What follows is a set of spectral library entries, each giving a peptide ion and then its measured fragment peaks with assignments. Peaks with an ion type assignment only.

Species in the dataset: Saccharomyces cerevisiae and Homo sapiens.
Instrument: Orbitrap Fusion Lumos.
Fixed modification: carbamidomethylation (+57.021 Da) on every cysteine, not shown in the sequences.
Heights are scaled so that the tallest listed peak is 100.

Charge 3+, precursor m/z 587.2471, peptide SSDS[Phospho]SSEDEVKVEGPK
[147.076,33] a2
[157.060,9] b2-H2O
[175.071,27] b2
[185.055,5] int. SD-H2O
[203.066,6] int. SD
[272.087,11] b3-H2O
[301.187,15] y3
[378.736,6] y7^2
[430.230,9] y4
[434.249,7] y8-H2O^2
[500.766,4] y9^2
[529.297,19] y5
[608.805,23] y11^2
[652.321,17] y12^2
[657.391,17] y6
[686.831,26] y13-H3PO4^2
[735.828,13] y13^2
[744.344,100] y14-H3PO4^2
[756.458,12] y7
[787.859,10] y15-H3PO4^2
[788.364,13] y15-H3PO4^2 iso1
[885.499,7] y8
[1000.527,11] y9
[1129.568,7] y10
Match probability: 90%
Alternative assignments: SSDSS[Phospho]SEDEVKVEGPK (5%)

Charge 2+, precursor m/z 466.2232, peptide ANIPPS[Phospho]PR
[169.061,16] b2-NH3
[186.087,100] b2
[272.172,28] y2
[317.141,28] y5^2
[341.193,11] y3-H3PO4
[438.246,22] y4-H3PO4
[439.171,12] y3
[535.300,44] y5-H3PO4
[633.276,62] y5
Match probability: 99%

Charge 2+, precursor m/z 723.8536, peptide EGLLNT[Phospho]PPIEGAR
[175.118,7] y1
[187.070,8] b2
[228.133,6] int. LN
[282.144,5] b3-H2O
[300.155,19] b3
[303.176,10] y3
[370.208,8] y7^2
[395.226,4] b4-H2O
[411.726,8] y8-H3PO4^2
[432.220,9] y4
[468.747,14] y9-H3PO4^2
[469.243,5] y9-H3PO4^2 iso1
[525.289,5] y10-H3PO4^2
[574.278,10] y10^2
[610.318,8] b6-H3PO4
[642.355,16] y6
[674.862,6] prec-H3PO4^2
[739.408,100] y7
[822.444,36] y8-H3PO4
[936.488,31] y9-H3PO4
[1034.463,16] y9
Match probability: 99%